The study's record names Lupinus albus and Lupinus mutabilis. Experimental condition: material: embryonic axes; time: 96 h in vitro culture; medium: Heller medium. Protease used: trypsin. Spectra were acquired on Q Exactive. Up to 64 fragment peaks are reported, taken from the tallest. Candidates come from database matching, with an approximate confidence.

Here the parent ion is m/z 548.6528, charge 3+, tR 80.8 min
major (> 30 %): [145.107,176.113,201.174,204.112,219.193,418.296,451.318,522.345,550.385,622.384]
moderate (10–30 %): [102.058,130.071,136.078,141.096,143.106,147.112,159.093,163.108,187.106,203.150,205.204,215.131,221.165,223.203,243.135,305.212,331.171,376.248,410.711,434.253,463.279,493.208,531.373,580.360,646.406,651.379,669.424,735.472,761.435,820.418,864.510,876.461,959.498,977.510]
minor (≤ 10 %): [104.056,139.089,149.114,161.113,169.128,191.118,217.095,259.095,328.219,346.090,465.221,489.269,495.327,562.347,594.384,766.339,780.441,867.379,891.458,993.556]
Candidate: (itraq8)-AFVLEEAEK(itraq8)
Estimated probability: 0.99
Mods: an iTRAQ 8-plex tag on the N-terminus and an iTRAQ 8-plex tag on K9 | Explained intensity: 24% | Backbone bonds with an ion: 7 of 8 | From protein: Putative thioredoxin-like protein (Lalb_Chr24g0394461, A0A6A4NEM8) | Order not shown by the fragments: F2-V3
Assignments: y1 = 451.318, b3 = 622.384, cleaved tag = 305.212, b1 = 376.248, y2 = 580.360, b4 = 735.472, b5 = 864.510, y4 = 780.441, a3 = 594.384, FVLE internal = 489.269, b6 = 993.556, a2 = 495.327, y2-18 = 562.347